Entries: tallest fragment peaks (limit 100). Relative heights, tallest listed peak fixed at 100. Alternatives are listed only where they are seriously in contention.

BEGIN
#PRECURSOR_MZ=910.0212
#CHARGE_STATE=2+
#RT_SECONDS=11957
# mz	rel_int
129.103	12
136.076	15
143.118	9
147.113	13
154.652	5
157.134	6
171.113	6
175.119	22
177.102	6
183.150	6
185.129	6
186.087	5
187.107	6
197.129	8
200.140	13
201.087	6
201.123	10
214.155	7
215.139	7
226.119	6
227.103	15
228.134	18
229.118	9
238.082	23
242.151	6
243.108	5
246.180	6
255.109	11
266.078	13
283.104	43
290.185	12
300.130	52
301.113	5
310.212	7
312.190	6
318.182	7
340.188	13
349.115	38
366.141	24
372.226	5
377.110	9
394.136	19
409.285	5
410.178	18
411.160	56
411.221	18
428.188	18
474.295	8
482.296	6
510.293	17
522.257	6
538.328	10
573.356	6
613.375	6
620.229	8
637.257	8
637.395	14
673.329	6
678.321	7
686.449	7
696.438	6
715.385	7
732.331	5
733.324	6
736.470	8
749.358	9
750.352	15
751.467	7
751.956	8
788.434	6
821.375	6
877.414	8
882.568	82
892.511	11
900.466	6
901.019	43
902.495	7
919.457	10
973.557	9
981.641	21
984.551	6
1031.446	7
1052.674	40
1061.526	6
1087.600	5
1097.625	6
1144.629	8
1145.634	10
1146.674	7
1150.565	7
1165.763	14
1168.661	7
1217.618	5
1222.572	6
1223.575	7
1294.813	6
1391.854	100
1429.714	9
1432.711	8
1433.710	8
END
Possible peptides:
1. (+57.02)-QNQPEIAVPVLVEVVK: likely, 70%
Assignments:
1391.854 y(13)
882.568 y(8)
411.160 b(3)-NH3
300.130 b(2)
901.019 parent-H2O^2+
283.104 b(2)-NH3
1052.674 y(10)
981.641 y(9)
411.221 internal-PEIA
410.178 b(3)-H2O
428.188 b(3)
510.293 internal-PEIAV
750.352 b(6)-NH3
227.103 internal-PE
1165.763 y(11)
637.395 internal-PVLVEV
340.188 internal-PEI
147.113 y(1)
129.103 y(1)-H2O
201.123 internal-VE-CO
919.457 b(8)-H2O
538.328 internal-PVLVE
229.118 internal-VE
143.118 internal-AV-CO
749.358 b(6)-H2O
474.295 y(4)
751.956 y(14)-NH3^2+
197.129 internal-VP
637.257 b(5)-NH3
310.212 internal-PVL
751.467 y(14)-H2O^2+
686.449 y(6)
226.119 internal-QP
1294.813 y(12)
157.134 internal-IA-CO
246.180 y(2)
185.129 internal-IA
171.113 internal-AV
696.438 y(13)^2+
573.356 y(5)
821.375 b(7)-NH3
243.108 internal-NQ
186.087 b(1)
409.285 internal-VPVL

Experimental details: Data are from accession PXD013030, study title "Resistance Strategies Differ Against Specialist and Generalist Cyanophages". The sample: organism: Synechococcus; treatment: cyanophage infection. Proteins were digested with trypsin. Mass spectrometer Q Exactive, fragmentation HCD.